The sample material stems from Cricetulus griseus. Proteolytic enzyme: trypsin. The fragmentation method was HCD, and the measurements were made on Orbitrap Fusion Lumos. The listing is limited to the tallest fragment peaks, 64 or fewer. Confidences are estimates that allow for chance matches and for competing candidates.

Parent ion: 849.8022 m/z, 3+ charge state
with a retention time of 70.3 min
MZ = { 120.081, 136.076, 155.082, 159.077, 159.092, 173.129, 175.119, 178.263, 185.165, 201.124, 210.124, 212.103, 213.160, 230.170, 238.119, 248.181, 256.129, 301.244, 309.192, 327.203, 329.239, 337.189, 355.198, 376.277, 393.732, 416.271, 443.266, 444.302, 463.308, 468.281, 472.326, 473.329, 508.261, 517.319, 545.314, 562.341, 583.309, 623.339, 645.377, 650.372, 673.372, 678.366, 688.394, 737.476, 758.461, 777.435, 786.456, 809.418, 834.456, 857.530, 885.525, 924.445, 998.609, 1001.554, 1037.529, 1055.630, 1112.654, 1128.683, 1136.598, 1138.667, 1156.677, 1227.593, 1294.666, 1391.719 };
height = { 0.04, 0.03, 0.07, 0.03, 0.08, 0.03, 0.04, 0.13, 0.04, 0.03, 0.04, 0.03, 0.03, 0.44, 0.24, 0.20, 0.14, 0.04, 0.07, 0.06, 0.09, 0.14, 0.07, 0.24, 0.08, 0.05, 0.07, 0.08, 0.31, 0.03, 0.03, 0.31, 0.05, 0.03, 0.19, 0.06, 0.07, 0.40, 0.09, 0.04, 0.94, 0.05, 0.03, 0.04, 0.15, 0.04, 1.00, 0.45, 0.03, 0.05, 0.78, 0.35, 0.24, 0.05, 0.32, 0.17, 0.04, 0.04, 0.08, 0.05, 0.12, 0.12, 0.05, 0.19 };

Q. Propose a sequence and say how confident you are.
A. [TMT6plex]-VSEQIVIGTPGTVLDWC[Carbamidomethyl]SK[TMT6plex] (99%)

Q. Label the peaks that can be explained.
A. b5 (786.456) | b4 (673.372) | b6 (885.525) | y4 (809.418) | cleaved tag (230.170) | y3 (623.339) | y5 (924.445) | y6 (1037.529) | y2 (463.308) | b7 (998.609) | y1 (376.277) | internal-GTP-H2O (238.119) | b3 (545.314) | y10 (1391.719) | b8 (1055.630) | a5 (758.461) | internal-GTP (256.129) | b9 (1156.677) | b1 (329.239) | a4 (645.377) | imm. W (159.092) | y7 (1136.598) | internal-PGTVLD (583.309) | internal-PGTV (355.198) | internal-PG (155.082) | a6 (857.530) | b9-H2O (1138.667) | b2 (416.271) | y9 (1294.666) | a1 (301.244) | a9 (1128.683) | internal-IV-CO (185.165) | internal-PGTVL (468.281) | internal-TV (201.124) | internal-GT (159.077) | a3 (517.319) | internal-TV-CO (173.129) | internal-IV (213.160)

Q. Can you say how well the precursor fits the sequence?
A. +1.1 ppm, based on a calculated m/z of 849.8013.

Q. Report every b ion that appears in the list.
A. b1, b2, b3, b4, b5, b6, b7, b8 and b9.

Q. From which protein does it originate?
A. RNA helicase (LOC100766941, G3IG24), residues 209 to 227.